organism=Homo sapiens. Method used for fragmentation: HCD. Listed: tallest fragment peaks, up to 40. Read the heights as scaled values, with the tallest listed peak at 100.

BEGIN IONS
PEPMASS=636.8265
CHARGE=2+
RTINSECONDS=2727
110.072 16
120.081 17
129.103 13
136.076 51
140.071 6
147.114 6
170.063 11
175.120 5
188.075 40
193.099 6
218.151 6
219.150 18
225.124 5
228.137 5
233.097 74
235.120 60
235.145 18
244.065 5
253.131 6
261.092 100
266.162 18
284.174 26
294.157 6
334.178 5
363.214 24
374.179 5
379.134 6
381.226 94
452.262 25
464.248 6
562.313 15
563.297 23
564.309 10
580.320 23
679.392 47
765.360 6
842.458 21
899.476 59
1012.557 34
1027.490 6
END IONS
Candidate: MELGYVQAPHK
Confidence in the match: 99%
PTMs: none | Calculated monoisotopic mass: 1271.6332 Da | Precursor mass error: +4.1 ppm | Explained intensity: 79% | Taxon: Homo sapiens | Measured neutral mass: 1271.638 Da | Residues whose order the peaks leave open: M1-E2
Ion assignments:
y1+: 147.114
y2+: 284.174
y3+: 381.226
y4+: 452.262
y5+: 580.320
y6+: 679.392
y7+: 842.458
y8+: 899.476
y9+: 1012.557
b2+: 261.092
b3+: 374.179
y1-H2O+: 129.103
y2-H2O+: 266.162
y3-H2O+: 363.214
y5-NH3+: 563.297
a2+: 233.097
VQ internal: 228.137
PH internal: 235.120
LGY internal: 334.178
immonium H: 110.072
immonium Y: 136.076